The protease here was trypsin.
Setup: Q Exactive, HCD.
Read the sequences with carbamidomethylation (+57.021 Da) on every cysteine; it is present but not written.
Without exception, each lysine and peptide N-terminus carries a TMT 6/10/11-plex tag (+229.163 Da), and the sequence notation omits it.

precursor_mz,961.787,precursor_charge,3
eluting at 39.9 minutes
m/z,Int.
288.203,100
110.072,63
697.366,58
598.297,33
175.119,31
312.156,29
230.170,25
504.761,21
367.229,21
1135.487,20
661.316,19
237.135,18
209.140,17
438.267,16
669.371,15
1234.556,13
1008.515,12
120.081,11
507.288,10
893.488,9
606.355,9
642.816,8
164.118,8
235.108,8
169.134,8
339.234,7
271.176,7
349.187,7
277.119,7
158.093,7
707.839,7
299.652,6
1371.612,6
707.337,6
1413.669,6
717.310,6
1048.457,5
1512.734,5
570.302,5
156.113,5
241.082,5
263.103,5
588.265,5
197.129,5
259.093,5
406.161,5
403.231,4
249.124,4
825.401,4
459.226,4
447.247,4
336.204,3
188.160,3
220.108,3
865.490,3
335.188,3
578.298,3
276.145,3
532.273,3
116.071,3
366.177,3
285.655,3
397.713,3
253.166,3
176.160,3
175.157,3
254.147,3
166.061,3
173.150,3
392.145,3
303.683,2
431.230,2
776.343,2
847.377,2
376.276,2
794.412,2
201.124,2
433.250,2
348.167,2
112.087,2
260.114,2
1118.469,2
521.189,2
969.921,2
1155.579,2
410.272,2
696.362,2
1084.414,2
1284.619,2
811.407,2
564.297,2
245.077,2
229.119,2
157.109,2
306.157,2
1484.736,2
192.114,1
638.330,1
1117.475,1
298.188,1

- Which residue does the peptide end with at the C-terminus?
  Arginine (R)

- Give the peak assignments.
  imm. H = 110.072 | imm. R-NH3 = 112.087 | imm. F = 120.081 | y1-H2O = 157.109 | y1-NH3 = 158.093 | VP-CO internal = 169.134 | y1 = 175.119 | VP internal = 197.129 | EV-CO internal = 201.124 | VH-CO internal = 209.140 | EV internal = 229.119 | cleaved tag = 230.170 | DF-CO internal = 235.108 | VH internal = 237.135 | EE-H2O internal = 241.082 | DE internal = 245.077 | FE-CO internal = 249.124 | EE internal = 259.093 | DF internal = 263.103 | y2-NH3 = 271.176 | FE internal = 277.119 | y2 = 288.203 | b3²⁺ = 299.652 | PVD internal = 312.156 | VHV internal = 336.204 | a1 = 339.234 | EVH-H2O internal = 348.167 | b4²⁺ = 349.187 | EVH internal = 366.177 | b1 = 367.229 | DFE internal = 392.145 | b5²⁺ = 397.713 | y3 = 403.231 | FEE internal = 406.161 | a2 = 410.272 | b2 = 438.267 | b6²⁺ = 447.247 | PVDF internal = 459.226 | b7²⁺ = 504.761 | DFEE internal = 521.189 | y4 = 532.273 | a3 = 570.302 | b8²⁺ = 578.298 | PVDFE internal = 588.265 | b3 = 598.297 | b9²⁺ = 642.816 | y5 = 661.316 | a4 = 669.371 | b4 = 697.366 | b10²⁺ = 707.337 | b10²⁺ M+1 = 707.839 | PVDFEE internal = 717.310 | y6 = 776.343 | b5 = 794.412 | b12²⁺ = 825.401 | y7 = 847.377 | a6 = 865.490 | b6 = 893.488 | b7 = 1008.515 | y9 = 1048.457 | y10-H2O = 1117.475 | y10-NH3 = 1118.469 | y10 = 1135.487 | b8 = 1155.579 | y11 = 1234.556 | b9 = 1284.619 | y12 = 1371.612 | b10 = 1413.669 | a11 = 1484.736 | b11 = 1512.734

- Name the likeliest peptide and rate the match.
  HACVPVDFEEVHVSSNADEEDIR
Probability correct: 99%

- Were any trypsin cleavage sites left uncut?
  Zero.

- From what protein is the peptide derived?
  Isocitrate dehydrogenase [NAD] subunit gamma 1, mitochondrial (Idh3g, P70404), residues 79 to 101.

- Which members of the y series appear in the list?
  y1, y2, y3, y4, y5, y6, y7, y9, y10, y11 and y12.

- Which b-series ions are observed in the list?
  b1, b2, b3, b4, b5, b6, b7, b8, b9, b10, b11 and b12.